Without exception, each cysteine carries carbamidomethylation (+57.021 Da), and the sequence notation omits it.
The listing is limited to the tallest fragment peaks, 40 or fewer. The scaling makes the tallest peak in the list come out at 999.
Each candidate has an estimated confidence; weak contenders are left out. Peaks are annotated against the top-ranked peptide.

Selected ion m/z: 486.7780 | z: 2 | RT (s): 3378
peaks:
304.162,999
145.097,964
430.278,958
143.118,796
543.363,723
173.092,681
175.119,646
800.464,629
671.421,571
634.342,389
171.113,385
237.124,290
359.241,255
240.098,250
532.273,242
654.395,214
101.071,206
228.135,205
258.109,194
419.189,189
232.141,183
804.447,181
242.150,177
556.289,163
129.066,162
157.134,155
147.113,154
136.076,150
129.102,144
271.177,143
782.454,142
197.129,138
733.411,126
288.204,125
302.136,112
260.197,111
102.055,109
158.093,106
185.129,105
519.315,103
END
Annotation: y1 (175.12); y2 (288.20); y3 (359.24); y4 (430.28); y5 (543.36); y6 (671.42); y7 (800.46); b2 (173.09); b3 (302.14); y1-NH3 (158.09); y2-NH3 (271.18); y6-NH3 (654.40); y7-H2O (782.45); a2 (145.10); int IA-CO (157.13); int IA (185.13); int EQ-H2O (240.10); int QI (242.15); int EQ (258.11); immonium Q (101.07); immonium E (102.06)
Putative peptide: TAEQIAALR
Estimated confidence: 99%
Could also be: -
Modified residues: none
Theoretical neutral mass: 971.5400 Da
Mass error: +1.5 ppm
Intensity explained: 59%
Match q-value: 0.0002
Precursor neutral mass: 971.541 Da
Stretches of unproven order: T1-A2

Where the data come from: The sample under study is from Fusobacterium nucleatum subsp. nucleatum ATCC 23726. Sample details: strain: ATCC 23726; material: cells; genome: NZ_CP028109.1. The protease used was trypsin. Fragmentation: HCD; instrument: Orbitrap Fusion.